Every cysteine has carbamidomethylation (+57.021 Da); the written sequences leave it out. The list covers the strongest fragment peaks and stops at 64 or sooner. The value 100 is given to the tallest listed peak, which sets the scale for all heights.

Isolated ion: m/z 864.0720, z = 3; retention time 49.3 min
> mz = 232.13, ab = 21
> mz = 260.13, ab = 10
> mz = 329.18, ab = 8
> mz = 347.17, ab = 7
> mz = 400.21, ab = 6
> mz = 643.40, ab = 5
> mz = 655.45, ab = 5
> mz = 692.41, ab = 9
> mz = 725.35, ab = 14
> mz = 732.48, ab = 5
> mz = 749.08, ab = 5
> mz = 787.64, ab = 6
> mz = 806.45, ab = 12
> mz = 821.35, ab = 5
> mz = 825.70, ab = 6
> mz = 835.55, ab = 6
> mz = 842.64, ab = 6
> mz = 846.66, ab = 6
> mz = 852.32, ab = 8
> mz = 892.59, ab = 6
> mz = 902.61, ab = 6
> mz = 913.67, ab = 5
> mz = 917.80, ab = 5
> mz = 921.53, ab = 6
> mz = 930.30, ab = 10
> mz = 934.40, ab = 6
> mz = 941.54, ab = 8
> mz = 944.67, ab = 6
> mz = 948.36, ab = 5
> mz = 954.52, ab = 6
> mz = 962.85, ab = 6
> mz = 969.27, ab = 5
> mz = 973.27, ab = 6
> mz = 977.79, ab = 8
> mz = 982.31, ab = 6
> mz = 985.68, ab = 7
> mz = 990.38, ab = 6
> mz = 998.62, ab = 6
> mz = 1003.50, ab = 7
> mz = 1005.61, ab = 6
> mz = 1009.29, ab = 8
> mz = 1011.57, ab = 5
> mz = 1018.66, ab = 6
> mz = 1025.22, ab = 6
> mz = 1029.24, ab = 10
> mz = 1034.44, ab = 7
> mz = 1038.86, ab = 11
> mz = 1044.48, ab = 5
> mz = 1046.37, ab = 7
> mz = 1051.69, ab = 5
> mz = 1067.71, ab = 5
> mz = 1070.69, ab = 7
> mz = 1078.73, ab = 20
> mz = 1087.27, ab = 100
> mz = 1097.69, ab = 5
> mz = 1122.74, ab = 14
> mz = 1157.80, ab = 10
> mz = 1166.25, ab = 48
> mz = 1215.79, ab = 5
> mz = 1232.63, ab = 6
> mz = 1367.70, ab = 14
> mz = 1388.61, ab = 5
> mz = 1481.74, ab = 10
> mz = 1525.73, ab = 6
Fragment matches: 692.41 y6, 806.45 y7, 921.53 y8, 1034.44 y9, 1232.63 y11, 1388.61 y12, 852.32 y14++, 930.30 y16++, 1038.86 y18++, 1087.27 y19++, 725.35 y19+++, 1122.74 y20++, 1166.25 y21++, 260.13 b2, 347.17 b3, 732.48 b7, 835.55 b15++, 998.62 b18++, 329.18 b3-H2O, 400.21 b4-H2O, 232.13 a2
Candidate: CVSAPGCGVWQRPTIDNPNYNGK (almost certain, 99%)
Calculated mass: 2589.1853 Da; Mass error: +3.4 ppm; Intensity explained: 52%; Bond coverage: 13 of 22; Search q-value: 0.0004; Species: Pogona vitticeps; Neutral mass: 2589.194 Da; Order not fixed by the main ion series: C1-V2, G6-C7, G8-V9, W10-Q11, P13-T14, N19-K23

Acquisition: Organism(s): Pogona vitticeps. The digest was prepared with trypsin. Tandem mass spectra were obtained on Orbitrap Fusion Lumos. Fragment tolerance: 0.5 m/z.